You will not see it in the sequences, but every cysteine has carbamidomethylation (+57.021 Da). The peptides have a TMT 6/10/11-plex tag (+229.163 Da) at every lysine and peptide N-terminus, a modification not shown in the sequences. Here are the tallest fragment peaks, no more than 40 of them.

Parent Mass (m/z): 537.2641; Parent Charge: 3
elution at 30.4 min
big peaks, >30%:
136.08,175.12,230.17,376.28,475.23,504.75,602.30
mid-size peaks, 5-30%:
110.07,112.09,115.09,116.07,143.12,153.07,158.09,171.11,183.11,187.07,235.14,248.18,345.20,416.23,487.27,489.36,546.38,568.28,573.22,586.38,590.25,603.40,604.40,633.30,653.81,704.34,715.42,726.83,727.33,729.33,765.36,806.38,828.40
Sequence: DAADYVRDGNER 99%
Elemental formula: C63[13C]4H105N20[15N]O25; Monoisotopic mass: 1608.7695 Da; Precursor mass error: +0.6 ppm; Bond coverage: 9 of 11; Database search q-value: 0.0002; Measured neutral mass: 1608.770 Da; Residues the ladder does not order: V6-R7, G9-N10
Labelled peaks: 175.12 y1 | 475.23 y4 | 590.25 y5 | 504.75 y8(2+) | 633.30 y11(2+) | 345.20 b1 | 416.23 b2 | 487.27 b3 | 602.30 b4 | 765.36 b5 | 568.28 b8(2+) | 653.81 b10(2+) | 158.09 y1-NH3 | 573.22 y5-NH3 | 729.33 y6-NH3 | 828.40 y7-NH3 | 187.07 internal AD | 112.09 immonium R-NH3 | 136.08 immonium Y | 230.17 whole tag

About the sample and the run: Digestion enzyme: trypsin.